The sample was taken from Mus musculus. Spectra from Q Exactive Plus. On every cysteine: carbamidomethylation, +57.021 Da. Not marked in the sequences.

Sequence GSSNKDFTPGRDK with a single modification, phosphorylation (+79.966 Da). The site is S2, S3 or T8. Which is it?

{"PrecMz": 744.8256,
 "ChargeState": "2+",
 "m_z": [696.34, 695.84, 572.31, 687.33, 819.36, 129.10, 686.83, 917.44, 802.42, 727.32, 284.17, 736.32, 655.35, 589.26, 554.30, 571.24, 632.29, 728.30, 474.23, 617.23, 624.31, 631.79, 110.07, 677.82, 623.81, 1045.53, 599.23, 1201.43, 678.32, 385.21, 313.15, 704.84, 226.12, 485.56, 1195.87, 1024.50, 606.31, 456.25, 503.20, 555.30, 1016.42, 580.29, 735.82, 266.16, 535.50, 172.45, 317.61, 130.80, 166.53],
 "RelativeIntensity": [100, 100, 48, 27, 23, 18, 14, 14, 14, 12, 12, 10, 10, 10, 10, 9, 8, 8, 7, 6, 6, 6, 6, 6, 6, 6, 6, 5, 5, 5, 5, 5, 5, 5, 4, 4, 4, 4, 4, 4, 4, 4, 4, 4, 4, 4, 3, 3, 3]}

The ion evidence from b5 at 474.23 and b6 at 589.26 matches a modified T8 and not a modification on S3. With the modification on T8 there is a fit to b5 at 474.23 and b6 at 589.26; with it on S2 there is not. The site turns out to be T8: GSSNKDFT(+79.97)PGRDK.

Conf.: secure, 99%
Ions assigned: 696.34 [prec-H3PO4++ 13C], 695.84 [prec-H3PO4++], 572.31 [y5], 819.36 [b8-H3PO4], 129.10 [y1-H2O], 917.44 [y8-H3PO4], 802.42 [y7-H3PO4], 736.32 [b7], 655.35 [y6-H3PO4], 589.26 [b6], 554.30 [y5-H2O], 571.24 [b6-H2O], 474.23 [b5], 624.31 [y11-H3PO4++ 13C], 623.81 [y11-H3PO4++], 1045.53 [y9-H3PO4], 555.30 [y5-NH3], 580.29 [y10-H3PO4++], 735.82 [prec-H2O++]